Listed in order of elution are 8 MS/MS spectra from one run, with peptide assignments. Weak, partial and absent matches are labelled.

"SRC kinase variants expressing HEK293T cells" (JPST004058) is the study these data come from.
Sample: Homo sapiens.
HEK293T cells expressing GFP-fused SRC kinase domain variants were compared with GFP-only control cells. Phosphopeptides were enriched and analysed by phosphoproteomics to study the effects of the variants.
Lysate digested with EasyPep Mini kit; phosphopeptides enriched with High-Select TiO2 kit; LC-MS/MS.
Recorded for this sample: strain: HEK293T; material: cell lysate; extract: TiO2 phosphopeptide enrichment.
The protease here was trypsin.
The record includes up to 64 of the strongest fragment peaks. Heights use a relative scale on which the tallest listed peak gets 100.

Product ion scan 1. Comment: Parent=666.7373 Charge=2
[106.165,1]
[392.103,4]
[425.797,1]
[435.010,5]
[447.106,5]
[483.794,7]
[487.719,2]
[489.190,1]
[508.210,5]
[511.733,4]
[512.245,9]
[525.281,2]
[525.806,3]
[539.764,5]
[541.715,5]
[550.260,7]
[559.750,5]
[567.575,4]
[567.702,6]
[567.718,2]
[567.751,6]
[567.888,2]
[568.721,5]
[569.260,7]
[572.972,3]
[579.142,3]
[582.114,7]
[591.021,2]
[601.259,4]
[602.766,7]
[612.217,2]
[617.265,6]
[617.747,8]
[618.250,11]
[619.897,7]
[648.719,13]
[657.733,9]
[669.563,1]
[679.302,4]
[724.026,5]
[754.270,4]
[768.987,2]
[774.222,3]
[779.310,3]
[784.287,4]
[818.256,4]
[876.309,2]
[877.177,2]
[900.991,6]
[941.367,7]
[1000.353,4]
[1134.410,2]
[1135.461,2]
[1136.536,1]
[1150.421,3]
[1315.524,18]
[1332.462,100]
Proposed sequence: S[Phospho]HSGSSSPS[Phospho]PSR (prob. 0.25) / S[Phospho]HSGSSSPSPS[Phospho]R (prob. 0.15) / S[Phospho]HSGSSS[Phospho]PSPSR (prob. 0.10)
Fragment assignments under the best match: 392.103 -> b(3), 525.281 -> y(5)-H3PO4, 617.747 -> precursor-H3PO4++, 618.250 -> precursor-H3PO4++ 13C, 657.733 -> precursor-H2O++, 779.310 -> y(7)-H2O, 941.367 -> y(9), 1332.462 -> precursor

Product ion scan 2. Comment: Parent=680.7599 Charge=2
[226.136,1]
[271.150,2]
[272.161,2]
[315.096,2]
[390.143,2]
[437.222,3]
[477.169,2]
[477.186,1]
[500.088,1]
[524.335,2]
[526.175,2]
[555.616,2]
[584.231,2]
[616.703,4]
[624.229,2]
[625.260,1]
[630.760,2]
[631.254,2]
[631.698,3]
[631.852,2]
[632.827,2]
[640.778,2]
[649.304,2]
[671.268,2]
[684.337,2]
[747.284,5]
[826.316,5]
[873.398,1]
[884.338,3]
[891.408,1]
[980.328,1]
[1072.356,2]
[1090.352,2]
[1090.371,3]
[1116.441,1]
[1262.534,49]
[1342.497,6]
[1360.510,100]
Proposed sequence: RNPS[Phospho]PDHSY[Phospho]K (prob. 0.80) / RNPS[Phospho]PDHS[Phospho]YK (prob. 0.10)
Protein match: U2 small nuclear ribonucleoprotein auxiliary factor 35 kDa subunit-related protein 2 (ZRSR2, Q15696) | Taxon: Homo sapiens
Fragment assignments under the best match: 271.150 -> b(2), 390.143 -> y(2), 437.222 -> b(4)-H3PO4, 477.169 -> y(3), 477.186 -> b(8)-H2O++, 649.304 -> b(6)-H3PO4, 747.284 -> b(6), 826.316 -> y(6), 873.398 -> b(8)-H3PO4, 884.338 -> b(7), 1072.356 -> y(8)-H2O, 1090.371 -> y(8), 1116.441 -> b(9)-H3PO4, 1360.510 -> precursor

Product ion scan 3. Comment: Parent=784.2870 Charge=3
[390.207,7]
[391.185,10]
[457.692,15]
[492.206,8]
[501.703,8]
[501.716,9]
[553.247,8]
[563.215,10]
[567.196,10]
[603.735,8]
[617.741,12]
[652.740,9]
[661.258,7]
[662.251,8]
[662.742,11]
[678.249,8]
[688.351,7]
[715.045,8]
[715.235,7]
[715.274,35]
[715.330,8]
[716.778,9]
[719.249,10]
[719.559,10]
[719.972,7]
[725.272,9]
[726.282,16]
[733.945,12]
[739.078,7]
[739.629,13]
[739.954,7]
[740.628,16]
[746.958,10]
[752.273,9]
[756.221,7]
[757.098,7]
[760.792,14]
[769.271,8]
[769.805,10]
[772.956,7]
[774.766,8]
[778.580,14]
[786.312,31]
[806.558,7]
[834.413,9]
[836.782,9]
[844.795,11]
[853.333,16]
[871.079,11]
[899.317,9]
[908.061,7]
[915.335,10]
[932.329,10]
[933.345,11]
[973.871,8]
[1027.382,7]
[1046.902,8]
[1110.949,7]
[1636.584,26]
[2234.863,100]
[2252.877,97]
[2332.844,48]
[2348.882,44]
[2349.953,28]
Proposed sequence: HLDGEEDGSSDQS[Phospho]QASGT[Phospho]TGGR (prob. 0.35) / HLDGEEDGSSDQS[Phospho]QAS[Phospho]GTTGGR (prob. 0.35) / HLDGEEDGS[Phospho]SDQSQAS[Phospho]GTTGGR (prob. 0.05)
Fragment assignments under the best match: 390.207 -> y(4), 457.692 -> y(9)++, 492.206 -> y(10)-H3PO4++, 662.742 -> y(12)++, 688.351 -> y(8)-H3PO4, 715.274 -> y(7), 719.249 -> b(13)++, 769.271 -> y(15)-H2O++, 769.805 -> b(15)-H3PO4++, 774.766 -> b(14)-NH3++, 786.312 -> y(8), 853.333 -> b(8), 932.329 -> b(18)-H3PO4++, 1027.382 -> b(10), 1636.584 -> b(15)

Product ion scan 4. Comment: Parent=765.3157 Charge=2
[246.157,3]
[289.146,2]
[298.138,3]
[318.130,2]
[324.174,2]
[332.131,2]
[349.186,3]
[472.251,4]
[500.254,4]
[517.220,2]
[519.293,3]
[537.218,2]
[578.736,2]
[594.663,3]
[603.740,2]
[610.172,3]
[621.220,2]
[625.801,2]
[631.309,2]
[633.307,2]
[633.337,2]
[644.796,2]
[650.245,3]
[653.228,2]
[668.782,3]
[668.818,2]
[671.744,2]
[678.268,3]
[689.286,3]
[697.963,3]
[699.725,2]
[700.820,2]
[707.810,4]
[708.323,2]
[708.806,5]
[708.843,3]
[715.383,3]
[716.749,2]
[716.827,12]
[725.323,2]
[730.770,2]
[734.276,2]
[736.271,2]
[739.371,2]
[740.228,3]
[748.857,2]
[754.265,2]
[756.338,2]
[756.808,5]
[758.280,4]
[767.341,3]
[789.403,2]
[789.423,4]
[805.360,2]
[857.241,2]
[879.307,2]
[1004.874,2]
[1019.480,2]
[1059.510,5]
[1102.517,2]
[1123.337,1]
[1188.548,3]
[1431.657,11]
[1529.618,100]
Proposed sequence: GGAGS[Phospho]GNC[Carbamidomethyl]GGGVGISSR (prob. 0.60)
Fragment assignments: 349.186 -> y(3), 519.293 -> y(5), 715.383 -> y(8)-NH3, 756.808 -> precursor-NH3++, 789.423 -> y(9), 1102.517 -> y(12)-H2O, 1529.618 -> precursor

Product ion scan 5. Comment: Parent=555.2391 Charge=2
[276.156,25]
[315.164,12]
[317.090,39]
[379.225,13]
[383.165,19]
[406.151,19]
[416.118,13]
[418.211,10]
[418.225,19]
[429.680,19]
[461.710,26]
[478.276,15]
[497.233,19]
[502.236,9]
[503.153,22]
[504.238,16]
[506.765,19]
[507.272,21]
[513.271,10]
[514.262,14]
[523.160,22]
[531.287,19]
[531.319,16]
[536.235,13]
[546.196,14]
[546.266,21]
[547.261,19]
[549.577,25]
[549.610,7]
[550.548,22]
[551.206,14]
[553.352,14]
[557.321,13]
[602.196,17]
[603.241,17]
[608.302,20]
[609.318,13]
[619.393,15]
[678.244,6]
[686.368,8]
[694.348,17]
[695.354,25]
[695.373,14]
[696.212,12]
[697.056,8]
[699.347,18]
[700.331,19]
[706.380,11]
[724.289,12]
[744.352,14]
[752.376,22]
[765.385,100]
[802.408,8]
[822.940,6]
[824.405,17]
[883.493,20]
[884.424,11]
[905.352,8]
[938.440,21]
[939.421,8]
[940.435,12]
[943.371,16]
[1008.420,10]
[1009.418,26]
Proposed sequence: TY[Phospho]AYLENR (prob. 0.95)
Elemental formula: C46H69N12O18P | Error: +4.1 ppm | Cleavages seen: 5 of 7 | Protein match: Poly(A) RNA polymerase GLD2 (TENT2, Q6PIY7) | Taxon: Homo sapiens | Residues whose order the peaks leave open: E6-R8
Fragment assignments: 317.090 -> a(2), 416.118 -> b(3), 418.211 -> y(3), 513.271 -> y(4)-H2O, 514.262 -> y(4)-NH3, 531.287 -> y(4), 694.348 -> y(5), 765.385 -> y(6), 1008.420 -> y(7)

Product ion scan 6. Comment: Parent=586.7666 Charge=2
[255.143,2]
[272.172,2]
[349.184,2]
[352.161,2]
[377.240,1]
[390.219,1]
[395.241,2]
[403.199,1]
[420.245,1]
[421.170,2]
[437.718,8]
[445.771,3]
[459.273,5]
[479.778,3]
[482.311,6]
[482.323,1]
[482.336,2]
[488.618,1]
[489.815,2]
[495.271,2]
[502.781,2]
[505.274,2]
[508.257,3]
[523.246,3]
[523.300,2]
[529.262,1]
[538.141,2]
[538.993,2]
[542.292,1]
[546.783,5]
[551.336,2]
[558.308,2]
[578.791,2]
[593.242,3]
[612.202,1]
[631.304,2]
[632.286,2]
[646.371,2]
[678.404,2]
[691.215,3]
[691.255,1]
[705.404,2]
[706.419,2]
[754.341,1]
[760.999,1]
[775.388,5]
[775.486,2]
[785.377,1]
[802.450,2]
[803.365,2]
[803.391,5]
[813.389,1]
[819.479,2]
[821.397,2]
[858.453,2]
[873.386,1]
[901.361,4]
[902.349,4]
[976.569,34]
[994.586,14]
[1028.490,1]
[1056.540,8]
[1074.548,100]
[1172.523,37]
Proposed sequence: SLS[Phospho]RS[Phospho]PLPR (prob. 0.85) / S[Phospho]LSRS[Phospho]PLPR (prob. 0.05)
Elemental formula: C43H79N15O19P2 | Error: +2.9 ppm | Cleavages seen: 2 of 8 | Protein match: Isoform 3 of Cyclin-dependent kinase 12 (CDK12, Q9NYV4-3) | Taxon: Homo sapiens | Residues whose order the peaks leave open: S1-S5, P6-L7, P8-R9
Fragment assignments under the best match: 255.143 -> y(2)-NH3, 272.172 -> y(2), 437.718 -> y(7)-H3PO4++, 482.311 -> y(4), 551.336 -> y(5)-H3PO4, 593.242 -> b(5)-H3PO4, 631.304 -> y(5)-H2O, 632.286 -> y(5)-NH3, 691.215 -> b(5), 803.391 -> b(7)-H3PO4, 901.361 -> b(7), 1172.523 -> precursor

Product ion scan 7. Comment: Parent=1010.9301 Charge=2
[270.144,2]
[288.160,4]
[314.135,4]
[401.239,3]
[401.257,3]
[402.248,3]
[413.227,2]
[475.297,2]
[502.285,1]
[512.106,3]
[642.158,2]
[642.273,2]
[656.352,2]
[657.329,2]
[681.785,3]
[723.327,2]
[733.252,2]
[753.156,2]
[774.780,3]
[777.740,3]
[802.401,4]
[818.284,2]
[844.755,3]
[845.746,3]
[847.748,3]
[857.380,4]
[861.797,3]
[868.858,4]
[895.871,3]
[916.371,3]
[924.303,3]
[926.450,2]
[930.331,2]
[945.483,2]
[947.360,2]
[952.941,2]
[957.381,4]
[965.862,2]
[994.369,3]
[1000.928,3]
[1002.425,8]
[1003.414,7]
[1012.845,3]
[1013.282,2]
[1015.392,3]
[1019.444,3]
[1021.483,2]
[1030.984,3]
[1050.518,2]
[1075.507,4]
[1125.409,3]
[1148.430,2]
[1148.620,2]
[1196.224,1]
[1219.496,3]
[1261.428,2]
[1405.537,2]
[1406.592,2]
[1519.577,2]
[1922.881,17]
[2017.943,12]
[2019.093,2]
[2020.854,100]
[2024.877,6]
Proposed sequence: STVLTNGEAAMQSSNSES[Phospho]K (prob. 0.40) / STVLTNGEAAMQSSNS[Phospho]ESK (prob. 0.20) / STVLTNGEAAMQS[Phospho]SNSESK (prob. 0.15) / STVLTNGEAAMQSS[Phospho]NSESK (prob. 0.10)
Protein match: ATP-dependent RNA helicase DDX18 (DDX18, Q9NVP1) | Taxon: Homo sapiens
Fragment assignments under the best match: 270.144 -> b(3)-H2O, 288.160 -> b(3), 401.239 -> b(4), 502.285 -> b(5), 802.401 -> b(8), 818.284 -> y(7), 926.450 -> b(10)-H2O, 1002.425 -> precursor-NH3++, 1075.507 -> b(11), 1148.430 -> y(10), 1405.537 -> y(13), 1519.577 -> y(14), 2020.854 -> precursor

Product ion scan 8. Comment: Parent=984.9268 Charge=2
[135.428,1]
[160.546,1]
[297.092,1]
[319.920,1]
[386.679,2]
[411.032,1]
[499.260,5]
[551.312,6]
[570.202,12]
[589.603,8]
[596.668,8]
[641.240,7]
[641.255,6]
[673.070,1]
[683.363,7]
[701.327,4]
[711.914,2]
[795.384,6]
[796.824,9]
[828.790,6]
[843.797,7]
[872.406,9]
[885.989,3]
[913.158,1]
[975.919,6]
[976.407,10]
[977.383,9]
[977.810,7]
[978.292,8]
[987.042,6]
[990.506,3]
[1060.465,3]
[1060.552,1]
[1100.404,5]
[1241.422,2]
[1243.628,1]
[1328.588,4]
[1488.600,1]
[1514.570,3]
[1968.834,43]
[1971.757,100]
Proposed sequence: NLVGALDEGDGESAAGS[Phospho]GGGR (prob. 0.90)
Elemental formula: C74H122N25O36P | Error: +8.6 ppm | Cleavages seen: 5 of 20 | Protein match: Ankyrin repeat domain-containing protein SOWAHC (SOWAHC, Q53LP3) | Taxon: Homo sapiens | Residues whose order the peaks leave open: N1-A5, L6-D7, E8-G9, D10-A14, G16-R21
Fragment assignments: 551.312 -> b(6)-NH3, 570.202 -> y(6), 641.240 -> y(7), 683.363 -> b(7), 701.327 -> y(9)-H3PO4, 795.384 -> b(8)-NH3, 975.919 -> precursor-H2O++, 976.407 -> precursor-NH3++, 1100.404 -> y(12), 1328.588 -> b(14), 1514.570 -> y(16), 1968.834 -> precursor